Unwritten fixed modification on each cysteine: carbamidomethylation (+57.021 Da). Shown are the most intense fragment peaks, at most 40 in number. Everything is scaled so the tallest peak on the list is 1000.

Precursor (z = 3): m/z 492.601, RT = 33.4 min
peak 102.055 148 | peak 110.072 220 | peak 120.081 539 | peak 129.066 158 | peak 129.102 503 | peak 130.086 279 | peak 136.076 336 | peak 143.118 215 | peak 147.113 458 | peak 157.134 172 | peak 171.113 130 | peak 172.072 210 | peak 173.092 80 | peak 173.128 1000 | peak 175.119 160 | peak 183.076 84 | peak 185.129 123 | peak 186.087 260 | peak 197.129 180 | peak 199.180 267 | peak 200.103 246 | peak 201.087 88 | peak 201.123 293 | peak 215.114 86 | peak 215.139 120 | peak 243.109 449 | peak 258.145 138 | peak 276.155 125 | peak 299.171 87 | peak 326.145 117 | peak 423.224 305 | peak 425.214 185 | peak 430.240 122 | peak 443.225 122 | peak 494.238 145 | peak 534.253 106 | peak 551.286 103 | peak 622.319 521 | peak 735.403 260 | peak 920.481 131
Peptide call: TVNGAIGQIAQFEK
Confidence: 99%
Lower-ranked matches: none
Mods: none | Calculated mass: 1474.7780 Da | Share of listed intensity explained: 78% | Backbone bonds with an ion: 9 of 13 | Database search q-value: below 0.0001 | Species: Aliivibrio salmonicida | Neutral mass: 1474.781 Da
Explained peaks: 147.113 = y1, 276.155 = y2, 423.224 = y3, 551.286 = y4, 622.319 = y5, 735.403 = y6, 920.481 = y8, 201.123 = b2, 443.225 = b5, 129.102 = y1-H2O, 130.086 = y1-NH3, 258.145 = y2-H2O, 534.253 = y4-NH3, 425.214 = b5-H2O, 173.128 = a2, 129.066 = int. GA, 143.118 = int. IG-CO, 157.134 = int. AI-CO, 171.113 = int. IG, 172.072 = int. NG, 185.129 = int. AI, 186.087 = int. GQ, 200.103 = int. AQ, 243.109 = int. NGA, 299.171 = int. IGQ, 102.055 = Imm-E, 120.081 = Imm-F

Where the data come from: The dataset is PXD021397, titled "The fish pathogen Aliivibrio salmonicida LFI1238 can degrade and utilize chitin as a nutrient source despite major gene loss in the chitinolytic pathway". Sample: Aliivibrio salmonicida LFI1238. Experimental condition: strain: LFI1238; medium: minimal medium with 1% beta-chitin as sole carbon source; time: mid-exponential phase. Enzyme: trypsin. The instrument in this experiment was Q Exactive; ions were fragmented by HCD.